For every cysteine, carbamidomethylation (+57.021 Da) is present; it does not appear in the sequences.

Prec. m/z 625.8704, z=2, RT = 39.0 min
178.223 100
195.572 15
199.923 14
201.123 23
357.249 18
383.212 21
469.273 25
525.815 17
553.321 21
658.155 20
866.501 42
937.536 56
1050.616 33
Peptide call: VTIAK(+114.04)AGIHAR
P(correct): 99%
Modified residues: a diglycine remnant of ubiquitin on K5; Elemental formula: C54H95N19O15; Matched intensity: 59%; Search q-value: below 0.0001; Source protein: DNA replication licensing factor MCM3 (MCM3, P25205); Location: 431-441; Protein's organism: Homo sapiens; Neutral mass: 1249.726 Da
What each peak is: 937.536 = y8; 866.501 = y7; 1050.616 = y9; 469.273 = y8++; 201.123 = b2; 553.321 = y5; 383.212 = y3; 525.815 = y9++

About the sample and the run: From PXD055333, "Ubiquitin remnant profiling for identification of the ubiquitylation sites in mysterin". The specimen is from Homo sapiens. Protein cleavage by trypsin. Instrument = Orbitrap Fusion Lumos; fragmentation = HCD.